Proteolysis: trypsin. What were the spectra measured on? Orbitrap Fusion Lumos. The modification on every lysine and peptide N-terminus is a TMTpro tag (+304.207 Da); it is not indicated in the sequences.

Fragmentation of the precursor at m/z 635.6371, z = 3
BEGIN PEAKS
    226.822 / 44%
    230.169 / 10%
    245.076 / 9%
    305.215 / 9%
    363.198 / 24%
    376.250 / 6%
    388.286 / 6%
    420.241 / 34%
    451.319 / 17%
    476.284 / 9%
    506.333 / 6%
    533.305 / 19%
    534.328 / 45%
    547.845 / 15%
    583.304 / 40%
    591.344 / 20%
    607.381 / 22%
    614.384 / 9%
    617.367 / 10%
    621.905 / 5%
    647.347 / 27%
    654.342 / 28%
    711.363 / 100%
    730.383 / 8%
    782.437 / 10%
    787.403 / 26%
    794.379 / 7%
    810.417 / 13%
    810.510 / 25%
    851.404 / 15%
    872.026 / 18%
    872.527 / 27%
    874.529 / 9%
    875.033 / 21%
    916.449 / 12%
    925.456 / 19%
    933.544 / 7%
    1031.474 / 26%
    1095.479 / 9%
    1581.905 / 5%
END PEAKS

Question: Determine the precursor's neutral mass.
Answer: 1903.889 Da, calculated as (m/z − 1.00728) × 3.

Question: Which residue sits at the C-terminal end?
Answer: Arginine (R).

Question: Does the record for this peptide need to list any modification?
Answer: Yes, specifically oxidation on M9.

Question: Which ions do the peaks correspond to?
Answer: 245.076 is DE internal, 305.215 is whole tag, 363.198 is y3, 420.241 is b1, 476.284 is y4, 533.305 is y5, 583.304 is b2, 647.347 is y6, 654.342 is b3, 711.363 is b4, 730.383 is y7-CH4SO, 787.403 is y8-CH4SO, 794.379 is y7, 851.404 is y8, 916.449 is y9-CH4SO, 925.456 is b6, 1031.474 is y10-CH4SO, 1095.479 is y10

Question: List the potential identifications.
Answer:
1. DYAGVDEGM[+15.9949]NGLSTR	confident

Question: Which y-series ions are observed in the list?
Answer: y3, y4, y5, y6, y7, y8 and y10.

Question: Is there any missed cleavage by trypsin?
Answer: Zero missed sites.

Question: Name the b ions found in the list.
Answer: b1, b2, b3, b4 and b6.